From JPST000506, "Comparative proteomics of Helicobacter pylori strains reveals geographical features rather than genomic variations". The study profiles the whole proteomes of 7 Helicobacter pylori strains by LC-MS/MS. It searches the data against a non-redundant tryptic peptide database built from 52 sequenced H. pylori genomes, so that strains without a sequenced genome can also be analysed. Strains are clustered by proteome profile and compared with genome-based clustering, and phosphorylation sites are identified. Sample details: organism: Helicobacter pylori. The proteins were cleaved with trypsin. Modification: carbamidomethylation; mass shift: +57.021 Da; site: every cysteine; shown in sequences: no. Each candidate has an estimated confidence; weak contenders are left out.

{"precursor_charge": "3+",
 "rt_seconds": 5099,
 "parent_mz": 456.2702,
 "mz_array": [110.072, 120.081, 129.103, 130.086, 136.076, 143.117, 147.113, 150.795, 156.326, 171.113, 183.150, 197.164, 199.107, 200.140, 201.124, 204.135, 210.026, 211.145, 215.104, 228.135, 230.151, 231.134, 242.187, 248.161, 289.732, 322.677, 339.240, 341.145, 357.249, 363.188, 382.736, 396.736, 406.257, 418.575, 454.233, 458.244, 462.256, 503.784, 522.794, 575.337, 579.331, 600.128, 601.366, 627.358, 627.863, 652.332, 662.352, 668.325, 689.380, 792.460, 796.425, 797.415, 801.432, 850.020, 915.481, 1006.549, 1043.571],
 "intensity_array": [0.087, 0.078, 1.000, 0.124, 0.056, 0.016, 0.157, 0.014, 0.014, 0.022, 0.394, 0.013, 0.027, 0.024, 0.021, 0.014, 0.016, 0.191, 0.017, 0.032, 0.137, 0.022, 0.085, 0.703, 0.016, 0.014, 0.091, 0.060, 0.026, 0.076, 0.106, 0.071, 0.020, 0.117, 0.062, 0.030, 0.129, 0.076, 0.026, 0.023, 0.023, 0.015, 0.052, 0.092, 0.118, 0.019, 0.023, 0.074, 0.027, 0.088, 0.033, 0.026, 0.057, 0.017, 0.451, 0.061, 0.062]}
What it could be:
#1 LPLKPENIVDTK, 99%
Mods: none | Chemical formula: C62H107N15O19 | Precursor mass error: +1.5 ppm | Share of listed intensity explained: 82% | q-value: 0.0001 | Protein match: UDP-3-O-acyl-N-acetylglucosamine deacetylase (lpxC, O25692) | Residues: 47-58 | Taxon: Helicobacter pylori | Measured neutral mass: 1365.789 Da
Peak labels:
147.113	y1
248.161	y2
363.188	y3
462.256	y4
575.337	y5
689.380	y6
915.481	y8
458.244	y8++
1043.571	y9
627.358	y11++
418.575	y11+++
211.145	b2
792.460	b7
396.736	b7++
129.103	y1-H2O
130.086	y1-NH3
230.151	y2-H2O
231.134	y2-NH3
183.150	a2
200.140	internal-NI-CO
215.104	internal-VD
228.135	internal-NI
242.187	internal-LK
339.240	internal-PLK
341.145	internal-PEN
454.233	internal-PENI
668.325	internal-PENIVD
627.863	y11++ isotope